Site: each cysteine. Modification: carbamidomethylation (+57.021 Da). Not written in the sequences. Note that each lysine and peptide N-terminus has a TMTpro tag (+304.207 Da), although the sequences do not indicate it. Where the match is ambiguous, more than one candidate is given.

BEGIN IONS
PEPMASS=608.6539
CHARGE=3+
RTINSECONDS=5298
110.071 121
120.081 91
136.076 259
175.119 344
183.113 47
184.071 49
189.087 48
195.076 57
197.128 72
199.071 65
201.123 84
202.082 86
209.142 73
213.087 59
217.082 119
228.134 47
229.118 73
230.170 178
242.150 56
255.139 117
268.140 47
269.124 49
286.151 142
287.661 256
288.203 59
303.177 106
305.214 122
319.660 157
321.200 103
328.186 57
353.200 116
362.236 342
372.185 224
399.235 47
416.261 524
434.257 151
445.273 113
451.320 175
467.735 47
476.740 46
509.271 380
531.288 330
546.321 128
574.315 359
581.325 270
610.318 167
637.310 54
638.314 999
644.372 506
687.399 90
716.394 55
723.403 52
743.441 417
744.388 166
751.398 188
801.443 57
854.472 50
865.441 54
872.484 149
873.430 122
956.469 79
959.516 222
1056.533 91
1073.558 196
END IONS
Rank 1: GM(ox)ELNSEVLDIQR
Est. probability: 99%
Close rivals: none in contention
Intensity explained: 67%
Bond coverage: 12 of 12
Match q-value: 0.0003
Residues the ladder does not order: none
Explained peaks:
175.119,y1
184.071,internal NS-H2O
189.087,internal SE-CO
199.071,internal SE-H2O
201.123,internal EV-CO
202.082,internal NS
217.082,internal SE
228.134,internal LN
229.118,internal EV
242.150,internal IQ
286.151,y2-NH3
303.177,y2
305.214,intact tag
328.186,internal VLD
362.236,b1
399.235,y3-NH3
416.261,y3
445.273,b2-CH4SO
509.271,b2
531.288,y4
574.315,b3-CH4SO
610.318,a3
638.314,b3
644.372,y5
687.399,b4-CH4SO
723.403,a4
743.441,y6
751.398,b4
801.443,b5-CH4SO
854.472,y7-H2O
865.441,b5
872.484,y7
959.516,y8
1056.533,y9-NH3
1073.558,y9

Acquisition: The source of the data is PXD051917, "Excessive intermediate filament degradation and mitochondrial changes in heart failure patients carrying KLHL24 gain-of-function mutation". Sample organism: Homo sapiens. Protease for the digest: trypsin. The peptide ions were fragmented by HCD; the mass spectrometer was Orbitrap Exploris 480.